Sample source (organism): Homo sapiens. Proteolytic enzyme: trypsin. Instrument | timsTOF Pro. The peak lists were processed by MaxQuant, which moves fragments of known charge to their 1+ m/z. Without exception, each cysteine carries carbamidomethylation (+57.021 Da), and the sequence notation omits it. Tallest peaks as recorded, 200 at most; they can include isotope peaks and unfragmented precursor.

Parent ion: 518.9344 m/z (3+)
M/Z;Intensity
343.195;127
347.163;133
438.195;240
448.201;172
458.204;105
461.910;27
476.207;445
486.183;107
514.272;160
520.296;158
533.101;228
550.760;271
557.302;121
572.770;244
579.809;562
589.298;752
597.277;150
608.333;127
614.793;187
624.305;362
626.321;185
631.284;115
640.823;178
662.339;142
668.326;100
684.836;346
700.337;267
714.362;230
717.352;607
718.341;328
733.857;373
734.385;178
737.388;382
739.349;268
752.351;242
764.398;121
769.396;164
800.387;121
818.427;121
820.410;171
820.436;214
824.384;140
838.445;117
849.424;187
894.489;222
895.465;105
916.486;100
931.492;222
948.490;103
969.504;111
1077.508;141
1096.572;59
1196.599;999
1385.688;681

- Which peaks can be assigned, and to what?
  - 1196.599: y10
- 589.298: y5
- 717.352: y6
- 476.207: y4
- 737.388: b7
- 733.857: y13-NH3^2
- 624.305: b6
- 700.337: y6-NH3
- 931.492: y8
- 820.436: b8-H2O
- 640.823: y11-NH3^2
- 347.163: y3
- 343.195: int QIT
- 800.387: y7-H2O
- 838.445: b8
- 458.204: y4-H2O
- 948.490: b9-H2O

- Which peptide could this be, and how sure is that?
  AVSTHQITQLEGDR - 99%

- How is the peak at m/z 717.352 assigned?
  m/z 717.352 corresponds to y6, i.e. the last 6 residues (QLEGDR), charge 1+.

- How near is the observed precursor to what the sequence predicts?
  Taking 518.9339 as the calculated m/z, the error equals +1.0 ppm.